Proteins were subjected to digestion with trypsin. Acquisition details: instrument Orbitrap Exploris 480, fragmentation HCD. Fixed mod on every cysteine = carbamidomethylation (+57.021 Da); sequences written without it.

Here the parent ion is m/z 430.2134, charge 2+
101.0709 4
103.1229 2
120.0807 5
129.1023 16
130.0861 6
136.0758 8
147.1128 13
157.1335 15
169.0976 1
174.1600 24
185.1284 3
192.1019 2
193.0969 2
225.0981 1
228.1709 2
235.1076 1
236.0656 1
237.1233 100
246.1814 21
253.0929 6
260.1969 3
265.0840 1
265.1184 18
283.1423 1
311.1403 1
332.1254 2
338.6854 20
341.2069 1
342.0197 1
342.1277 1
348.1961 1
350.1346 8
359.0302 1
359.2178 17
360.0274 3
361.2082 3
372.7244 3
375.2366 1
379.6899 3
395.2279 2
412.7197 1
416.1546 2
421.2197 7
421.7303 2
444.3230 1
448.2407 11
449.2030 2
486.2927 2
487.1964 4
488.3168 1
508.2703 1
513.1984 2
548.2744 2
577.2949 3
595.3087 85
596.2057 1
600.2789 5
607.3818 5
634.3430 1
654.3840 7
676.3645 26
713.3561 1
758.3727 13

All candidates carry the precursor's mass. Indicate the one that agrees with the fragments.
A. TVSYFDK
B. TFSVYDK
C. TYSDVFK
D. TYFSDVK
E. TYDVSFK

D, that is, TYFSDVK.

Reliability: secure
Fragment ions: 147.11 y1; 246.18 y2; 361.21 y3; 448.24 y4; 595.31 y5; 758.37 y6; 379.69 y6++; 265.12 b2; 129.10 y1-H2O; 130.09 y1-NH3; 228.17 y2-H2O; 577.29 y5-H2O; 237.12 a2; 235.11 internal FS; 283.14 internal YF-CO; 311.14 internal YF; 332.13 internal FSD-H2O; 350.13 internal FSD; 449.20 internal FSDV; 513.20 internal YFSD; 120.08 imm F; 136.08 imm Y